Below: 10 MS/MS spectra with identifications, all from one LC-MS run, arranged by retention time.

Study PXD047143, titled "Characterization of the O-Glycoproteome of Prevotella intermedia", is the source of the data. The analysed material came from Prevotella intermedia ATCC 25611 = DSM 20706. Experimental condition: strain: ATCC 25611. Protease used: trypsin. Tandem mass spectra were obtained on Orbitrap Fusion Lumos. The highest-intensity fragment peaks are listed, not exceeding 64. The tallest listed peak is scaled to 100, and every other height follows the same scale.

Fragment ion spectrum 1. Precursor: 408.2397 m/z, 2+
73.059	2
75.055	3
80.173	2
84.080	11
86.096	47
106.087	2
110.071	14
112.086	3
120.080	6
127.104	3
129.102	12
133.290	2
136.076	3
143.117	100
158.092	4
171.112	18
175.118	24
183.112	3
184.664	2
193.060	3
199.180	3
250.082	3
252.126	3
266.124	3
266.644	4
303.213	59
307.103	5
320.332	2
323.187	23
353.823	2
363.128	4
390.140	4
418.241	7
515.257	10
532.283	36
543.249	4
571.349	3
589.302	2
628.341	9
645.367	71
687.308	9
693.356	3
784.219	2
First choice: GILNDKR (prob. 0.99)
Error: -1.5 ppm | Share of listed intensity explained: 79% | Source protein: 1-deoxy-D-xylulose-5-phosphate synthase (dxs, A0A2A6EHL3) | Taxon: Prevotella intermedia | Residues the ladder does not order: G1-I2
Marked peaks: 84.080 immonium K-NH3 | 86.096 immonium L/I | 112.086 immonium R-NH3 | 143.117 a2 | 158.092 y1-NH3 | 171.112 b2 | 175.118 y1 | 266.644 y4^2 | 303.213 y2 | 323.187 y5^2 | 418.241 y3 | 515.257 y4-NH3 | 532.283 y4 | 628.341 y5-NH3 | 645.367 y5

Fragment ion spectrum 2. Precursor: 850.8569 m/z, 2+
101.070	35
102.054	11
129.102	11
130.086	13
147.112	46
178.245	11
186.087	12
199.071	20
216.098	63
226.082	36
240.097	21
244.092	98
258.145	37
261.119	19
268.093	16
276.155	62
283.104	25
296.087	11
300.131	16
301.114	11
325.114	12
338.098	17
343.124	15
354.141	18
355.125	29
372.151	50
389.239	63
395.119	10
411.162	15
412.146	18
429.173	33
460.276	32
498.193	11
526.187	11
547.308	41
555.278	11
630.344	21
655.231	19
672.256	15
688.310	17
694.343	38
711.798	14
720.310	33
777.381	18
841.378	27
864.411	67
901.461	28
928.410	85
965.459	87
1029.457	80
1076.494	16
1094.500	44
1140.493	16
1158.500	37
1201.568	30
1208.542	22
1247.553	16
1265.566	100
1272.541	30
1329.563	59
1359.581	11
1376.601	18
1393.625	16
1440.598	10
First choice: NEQGNETSM(+15.99)M(+15.99)SALEK (prob. 0.99)
Error: -2.2 ppm | Share of listed intensity explained: 83% | Residues the ladder does not order: N1-E2
Marked peaks: 101.070 immonium Q | 102.054 immonium E | 129.102 y1-H2O | 130.086 y1-NH3 | 147.112 y1 | 186.087 internal-QG | 216.098 a2 | 226.082 b2-H2O | 244.092 b2 | 258.145 y2-H2O | 276.155 y2 | 283.104 internal-GNE-H2O | 300.131 internal-QGN | 301.114 internal-GNE | 354.141 b3-H2O | 355.125 b3-NH3 | 372.151 b3 | 389.239 y3 | 411.162 b4-H2O | 412.146 b4-NH3 | 429.173 b4 | 460.276 y4 | 526.187 b5-NH3 | 547.308 y5 | 630.344 y6-CH4SO | 655.231 b6-NH3 | 672.256 b6 | 694.343 y6 | 720.310 y13-H2O^2 | 777.381 y7-CH4SO | 841.378 y7 | 864.411 y8-CH4SO | 928.410 y8 | 965.459 y9-CH4SO | 1029.457 y9 | 1094.500 y10-CH4SO | 1140.493 y10-H2O | 1158.500 y10 | 1208.542 y11-CH4SO | 1265.566 y12-CH4SO | 1272.541 y11 | 1329.563 y12 | 1393.625 y13-CH4SO | 1440.598 y13-NH3

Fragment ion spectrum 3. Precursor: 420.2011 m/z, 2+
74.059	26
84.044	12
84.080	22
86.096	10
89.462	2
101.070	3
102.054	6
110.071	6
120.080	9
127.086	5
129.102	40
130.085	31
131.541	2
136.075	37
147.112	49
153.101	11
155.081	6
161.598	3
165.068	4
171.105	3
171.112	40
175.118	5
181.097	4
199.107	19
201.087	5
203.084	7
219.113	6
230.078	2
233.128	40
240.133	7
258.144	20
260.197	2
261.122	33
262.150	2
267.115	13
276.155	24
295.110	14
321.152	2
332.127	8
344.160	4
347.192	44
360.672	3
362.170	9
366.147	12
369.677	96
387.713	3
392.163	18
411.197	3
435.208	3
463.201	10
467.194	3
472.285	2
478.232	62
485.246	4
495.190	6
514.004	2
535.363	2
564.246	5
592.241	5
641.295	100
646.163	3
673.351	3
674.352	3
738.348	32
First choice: TPYMAEK (prob. 0.99)
Error: -2.2 ppm | Share of listed intensity explained: 88% | Source protein: Protein translocase subunit SecA (secA, A0A0T7APW0) | Taxon: Prevotella intermedia | Residues the ladder does not order: none
Marked peaks: 74.059 a1 | 84.044 immonium E-H2O | 84.080 immonium K-NH3 | 102.054 immonium E | 129.102 y1-H2O | 130.085 y1-NH3 | 136.075 immonium Y | 147.112 y1 | 171.112 a2 | 181.097 b2-H2O | 199.107 b2 | 201.087 internal-AE | 203.084 internal-MA | 233.128 internal-PY-CO | 258.144 y2-H2O | 261.122 internal-PY | 267.115 internal-YM-CO | 276.155 y2 | 295.110 internal-YM | 321.152 y5^2 | 332.127 internal-MAE | 344.160 b3-H2O | 347.192 y3 | 360.672 y6-H2O^2 | 362.170 b3 | 366.147 internal-YMA | 369.677 y6^2 | 392.163 internal-PYM | 411.197 precursor-H2O^2 | 463.201 internal-PYMA | 478.232 y4 | 495.190 internal-YMAE | 564.246 b5 | 592.241 internal-PYMAE | 641.295 y5 | 738.348 y6

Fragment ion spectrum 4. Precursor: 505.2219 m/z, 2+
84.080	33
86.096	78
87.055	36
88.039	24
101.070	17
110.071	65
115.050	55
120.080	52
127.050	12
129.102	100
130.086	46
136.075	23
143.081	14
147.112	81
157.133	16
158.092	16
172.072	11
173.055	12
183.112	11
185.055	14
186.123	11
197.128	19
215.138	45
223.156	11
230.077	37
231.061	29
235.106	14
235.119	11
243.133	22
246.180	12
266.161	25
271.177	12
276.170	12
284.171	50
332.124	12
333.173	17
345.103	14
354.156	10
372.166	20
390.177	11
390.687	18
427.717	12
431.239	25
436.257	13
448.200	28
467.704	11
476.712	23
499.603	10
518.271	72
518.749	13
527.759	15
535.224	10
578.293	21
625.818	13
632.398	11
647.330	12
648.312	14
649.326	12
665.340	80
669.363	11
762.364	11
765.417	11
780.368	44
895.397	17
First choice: DNDFSFHK (prob. 0.95)
Error: -0.9 ppm | Share of listed intensity explained: 55% | Source protein: SIR2 family protein (CTM59_04635, A0A2M8TN72) | Taxon: Prevotella intermedia | Residues the ladder does not order: D1-N2
Marked peaks: 84.080 immonium K-NH3 | 87.055 immonium N | 88.039 a1 | 110.071 immonium H | 120.080 immonium F | 129.102 y1-H2O | 130.086 y1-NH3 | 147.112 y1 | 230.077 b2 | 235.106 internal-FS | 266.161 y2-H2O | 284.171 y2 | 333.173 y5^2 | 345.103 b3 | 354.156 internal-SFH-H2O | 372.166 internal-SFH | 390.687 y6^2 | 431.239 y3 | 518.271 y4 | 647.330 y5-H2O | 648.312 y5-NH3 | 665.340 y5 | 780.368 y6

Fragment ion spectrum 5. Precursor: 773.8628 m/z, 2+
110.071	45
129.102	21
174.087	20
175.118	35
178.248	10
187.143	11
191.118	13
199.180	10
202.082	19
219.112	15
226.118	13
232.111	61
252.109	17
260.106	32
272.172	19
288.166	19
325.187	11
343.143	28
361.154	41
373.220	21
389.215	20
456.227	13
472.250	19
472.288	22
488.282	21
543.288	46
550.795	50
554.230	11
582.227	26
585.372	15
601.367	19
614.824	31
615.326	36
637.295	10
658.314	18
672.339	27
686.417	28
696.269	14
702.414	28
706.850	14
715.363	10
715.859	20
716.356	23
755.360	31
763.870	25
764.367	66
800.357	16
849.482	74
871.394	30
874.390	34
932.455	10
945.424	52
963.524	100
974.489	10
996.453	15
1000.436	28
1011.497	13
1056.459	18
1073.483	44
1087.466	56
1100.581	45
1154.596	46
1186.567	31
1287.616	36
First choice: C(+57.02)VTLQATDDAPAER (prob. 0.99)
Error: +1.1 ppm | Share of listed intensity explained: 30% | Source protein: Small ribosomal subunit biogenesis GTPase RsgA (rsgA, A0A2D3LJH9) | Taxon: Prevotella intermedia | Residues the ladder does not order: C1-V2, T7-D8, P11-E13
Marked peaks: 175.118 y1 | 232.111 a2 | 260.106 b2 | 343.143 b3-H2O | 361.154 b3 | 456.227 b4-H2O | 472.250 y4 | 543.288 y5 | 658.314 y6 | 871.394 b8-H2O | 874.390 y8 | 945.424 y9 | 1056.459 y10-NH3 | 1073.483 y10 | 1186.567 y11 | 1287.616 y12

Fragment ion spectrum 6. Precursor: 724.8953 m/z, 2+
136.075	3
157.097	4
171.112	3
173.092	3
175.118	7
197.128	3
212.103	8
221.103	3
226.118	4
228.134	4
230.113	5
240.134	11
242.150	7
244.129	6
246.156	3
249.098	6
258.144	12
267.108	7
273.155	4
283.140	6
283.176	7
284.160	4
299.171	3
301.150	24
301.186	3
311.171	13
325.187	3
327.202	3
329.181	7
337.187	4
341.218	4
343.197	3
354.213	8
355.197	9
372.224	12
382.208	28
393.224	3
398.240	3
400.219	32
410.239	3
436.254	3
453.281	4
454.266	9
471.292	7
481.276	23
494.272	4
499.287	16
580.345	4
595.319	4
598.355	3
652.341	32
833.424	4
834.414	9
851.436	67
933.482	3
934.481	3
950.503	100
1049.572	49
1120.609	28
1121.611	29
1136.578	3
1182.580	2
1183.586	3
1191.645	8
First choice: VGTAAVVQAGTTFAR (prob. 0.99)
Error: -1.6 ppm | Share of listed intensity explained: 86% | Residues the ladder does not order: V1-G2, Q8-A9
Marked peaks: 157.097 b2 | 171.112 internal-AV | 173.092 internal-TA | 175.118 y1 | 212.103 internal-GTA-H2O | 226.118 internal-TAA-H2O | 228.134 internal-VQ | 230.113 internal-GTA | 240.134 b3-H2O | 242.150 internal-AAV | 244.129 internal-TAA | 246.156 y2 | 258.144 b3 | 299.171 internal-VQA | 301.150 internal-GTAA | 301.186 a4 | 311.171 b4-H2O | 327.202 internal-VVQ | 329.181 b4 | 341.218 internal-AAVV | 343.197 internal-TAAV | 372.224 a5 | 382.208 b5-H2O | 393.224 y3 | 398.240 internal-AVVQ | 400.219 b5 | 471.292 a6 | 481.276 b6-H2O | 494.272 y4 | 499.287 b6 | 580.345 b7-H2O | 595.319 y5 | 598.355 b7 | 652.341 y6 | 833.424 y8-H2O | 834.414 y8-NH3 | 851.436 y8 | 933.482 y9-NH3 | 950.503 y9 | 1049.572 y10 | 1120.609 y11 | 1121.611 y11 M+1 | 1191.645 y12

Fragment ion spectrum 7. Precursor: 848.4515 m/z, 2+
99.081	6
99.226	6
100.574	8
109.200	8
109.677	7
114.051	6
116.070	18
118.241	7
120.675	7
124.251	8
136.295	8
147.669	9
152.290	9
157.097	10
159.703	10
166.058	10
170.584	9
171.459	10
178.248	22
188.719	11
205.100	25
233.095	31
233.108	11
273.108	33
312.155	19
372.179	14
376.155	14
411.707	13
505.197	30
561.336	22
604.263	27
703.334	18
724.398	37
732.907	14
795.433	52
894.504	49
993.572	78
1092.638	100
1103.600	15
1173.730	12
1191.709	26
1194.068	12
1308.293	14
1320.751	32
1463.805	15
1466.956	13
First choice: TMEEVVVIAYGTQKK (prob. 0.85)
Error: -1.7 ppm | Share of listed intensity explained: 20% | Source protein: TonB-dependent receptor (D2S45_09360, A0A3R8G5D9) | Taxon: Prevotella intermedia | Residues the ladder does not order: T1-M2, E3-I8, G11-K15
Marked peaks: 205.100 a2 | 233.095 b2 | 561.336 y5 | 724.398 y6 | 795.433 y7 | 1463.805 y13

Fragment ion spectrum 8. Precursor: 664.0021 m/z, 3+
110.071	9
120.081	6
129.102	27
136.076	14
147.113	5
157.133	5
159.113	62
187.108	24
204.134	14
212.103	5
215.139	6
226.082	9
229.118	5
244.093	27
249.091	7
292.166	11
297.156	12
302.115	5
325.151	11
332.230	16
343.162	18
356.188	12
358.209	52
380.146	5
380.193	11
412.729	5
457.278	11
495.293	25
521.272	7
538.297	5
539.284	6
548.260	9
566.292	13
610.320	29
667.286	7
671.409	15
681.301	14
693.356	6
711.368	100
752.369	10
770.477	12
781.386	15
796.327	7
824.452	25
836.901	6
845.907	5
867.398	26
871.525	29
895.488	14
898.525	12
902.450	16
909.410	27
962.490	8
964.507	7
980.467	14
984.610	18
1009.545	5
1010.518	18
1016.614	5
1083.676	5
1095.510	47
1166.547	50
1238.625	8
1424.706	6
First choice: SVIEHWDLDALTDYKGK (prob. 0.99)
Error: +0.1 ppm | Share of listed intensity explained: 65% | Residues the ladder does not order: S1-V2
Marked peaks: 110.071 immonium H | 129.102 y1-H2O | 136.076 immonium Y | 147.113 y1 | 159.113 a2 | 187.108 b2 | 204.134 y2 | 215.139 internal-LT | 229.118 internal-DL | 292.166 internal-YK | 302.115 internal-WD | 332.230 y3 | 356.188 y6^2 | 380.146 internal-TDY | 380.193 internal-IEH | 412.729 y7^2 | 495.293 y4 | 538.297 a5 | 548.260 b9^2 | 566.292 b5 | 610.320 y5 | 693.356 y6-H2O | 711.368 y6 | 752.369 b6 | 781.386 y13^2 | 824.452 y7 | 836.901 y14-H2O^2 | 845.907 y14^2 | 867.398 b7 | 895.488 y8 | 902.450 y15^2 | 1010.518 y9 | 1095.510 b9 | 1166.547 b10 | 1238.625 y11 | 1424.706 y12
Probable co-eluting peptide: ENVLTVTIVPNK (2+, m/z 663.88): 244.093 b2 | 343.162 b3 | 358.209 y3 | 457.278 y4 | 671.409 y6 | 770.477 y7 | 871.525 y8 | 984.610 y9 | 1083.676 y10

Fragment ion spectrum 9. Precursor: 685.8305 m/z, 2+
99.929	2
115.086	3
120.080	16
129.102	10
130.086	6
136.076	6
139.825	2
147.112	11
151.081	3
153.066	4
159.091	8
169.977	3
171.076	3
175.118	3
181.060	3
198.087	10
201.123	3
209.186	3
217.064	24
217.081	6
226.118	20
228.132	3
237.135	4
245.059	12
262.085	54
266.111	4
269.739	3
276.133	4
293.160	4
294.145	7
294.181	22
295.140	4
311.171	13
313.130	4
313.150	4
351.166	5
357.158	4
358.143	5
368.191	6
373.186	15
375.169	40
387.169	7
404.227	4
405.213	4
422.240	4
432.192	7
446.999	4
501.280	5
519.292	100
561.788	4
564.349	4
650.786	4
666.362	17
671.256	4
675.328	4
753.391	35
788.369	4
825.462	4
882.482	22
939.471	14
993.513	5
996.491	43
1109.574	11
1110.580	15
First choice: M(+15.99)NLGWSFPQFK (prob. 0.99)
Error: -1.8 ppm | Share of listed intensity explained: 76% | Residues the ladder does not order: M1-N2
Marked peaks: 120.080 immonium F | 129.102 y1-H2O | 130.086 y1-NH3 | 147.112 y1 | 159.091 immonium W | 198.087 b2-CH4SO | 226.118 internal-PQ | 228.132 internal-NL | 245.059 b2-NH3 | 262.085 b2 | 276.133 internal-QF | 294.181 y2 | 311.171 b3-CH4SO | 357.158 b3-H2O | 358.143 b3-NH3 | 368.191 y6-H2O^2 | 373.186 internal-FPQ | 375.169 b3 | 404.227 y3-H2O | 405.213 y3-NH3 | 422.240 y3 | 432.192 b4 | 501.280 y4-H2O | 519.292 y4 | 666.362 y5 | 753.391 y6 | 788.369 b7-CH4SO | 939.471 y7 | 996.491 y8 | 1109.574 y9 | 1110.580 y9 M+1

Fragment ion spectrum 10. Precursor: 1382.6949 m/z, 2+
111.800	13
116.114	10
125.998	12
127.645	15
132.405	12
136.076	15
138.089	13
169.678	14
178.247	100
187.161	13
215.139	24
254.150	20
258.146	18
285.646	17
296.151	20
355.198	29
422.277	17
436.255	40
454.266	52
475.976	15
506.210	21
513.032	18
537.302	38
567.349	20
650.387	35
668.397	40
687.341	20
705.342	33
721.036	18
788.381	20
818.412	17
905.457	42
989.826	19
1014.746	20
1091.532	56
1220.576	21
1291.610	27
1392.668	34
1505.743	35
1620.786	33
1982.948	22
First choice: VGTLTLTPDFVDITAEWSIAKDEDK (prob. 0.90)
Error: -3.7 ppm | Share of listed intensity explained: 47% | Residues the ladder does not order: V1-T3, L4-V11, A20-K21, D22-K25
Marked peaks: 215.139 internal-TL | 258.146 b3 | 454.266 b5-H2O | 506.210 y4 | 567.349 b6-H2O | 668.397 b7-H2O | 687.341 y6-H2O | 705.342 y6 | 818.412 y7 | 905.457 y8 | 1091.532 y9 | 1220.576 y10 | 1291.610 y11 | 1392.668 y12 | 1505.743 y13 | 1620.786 y14